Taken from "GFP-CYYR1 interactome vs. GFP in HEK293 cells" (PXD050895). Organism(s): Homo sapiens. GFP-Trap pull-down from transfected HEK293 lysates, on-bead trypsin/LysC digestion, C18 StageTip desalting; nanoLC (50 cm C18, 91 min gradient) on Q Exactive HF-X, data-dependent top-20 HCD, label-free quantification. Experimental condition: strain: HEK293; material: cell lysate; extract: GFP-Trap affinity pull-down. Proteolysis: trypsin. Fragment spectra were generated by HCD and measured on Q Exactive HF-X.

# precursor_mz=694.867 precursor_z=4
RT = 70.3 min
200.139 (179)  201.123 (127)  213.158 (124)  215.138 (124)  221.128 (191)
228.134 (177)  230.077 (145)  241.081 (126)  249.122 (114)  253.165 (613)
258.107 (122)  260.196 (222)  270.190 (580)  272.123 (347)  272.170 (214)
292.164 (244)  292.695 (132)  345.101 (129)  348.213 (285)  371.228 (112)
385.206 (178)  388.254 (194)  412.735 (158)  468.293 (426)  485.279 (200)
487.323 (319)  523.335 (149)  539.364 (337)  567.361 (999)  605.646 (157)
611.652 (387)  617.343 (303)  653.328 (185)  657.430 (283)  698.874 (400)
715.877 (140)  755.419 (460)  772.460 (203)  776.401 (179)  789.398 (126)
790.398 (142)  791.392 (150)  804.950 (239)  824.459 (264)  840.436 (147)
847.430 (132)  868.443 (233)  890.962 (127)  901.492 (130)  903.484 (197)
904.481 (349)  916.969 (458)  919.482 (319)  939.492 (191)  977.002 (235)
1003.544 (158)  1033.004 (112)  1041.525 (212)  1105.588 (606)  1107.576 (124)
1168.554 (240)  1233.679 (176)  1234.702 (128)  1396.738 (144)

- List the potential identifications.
  IRPTVQEDGGDVIYKGFEDGIVQLK
How sure: 0.99
Also possible: none

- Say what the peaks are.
  - internal-VQ-CO, 200.139
- internal-TV, 201.123
- internal-VI, 213.158
- internal-VQ, 228.134
- internal-DGG, 230.077
- b2-NH3, 253.165
- internal-QE, 258.107
- y2, 260.196
- b2, 270.190
- internal-GDV, 272.123
- internal-YK, 292.164
- internal-DGGD, 345.101
- b6²⁺, 348.213
- y3-NH3, 371.228
- internal-GDVI, 385.206
- y3, 388.254
- b7²⁺, 412.735
- b4, 468.293
- y4, 487.323
- a5, 539.364
- b5, 567.361
- y11²⁺, 617.343
- y6, 657.430
- y12²⁺, 698.874
- y13²⁺, 755.419
- y7, 772.460
- y14²⁺, 804.950
- b7, 824.459
- y8, 901.492
- y17²⁺, 919.482
- b8, 939.492
- y18²⁺, 977.002
- y19-NH3²⁺, 1033.004
- y19²⁺, 1041.525
- y10, 1105.588
- b11, 1168.554
- y11, 1233.679
- y12, 1396.738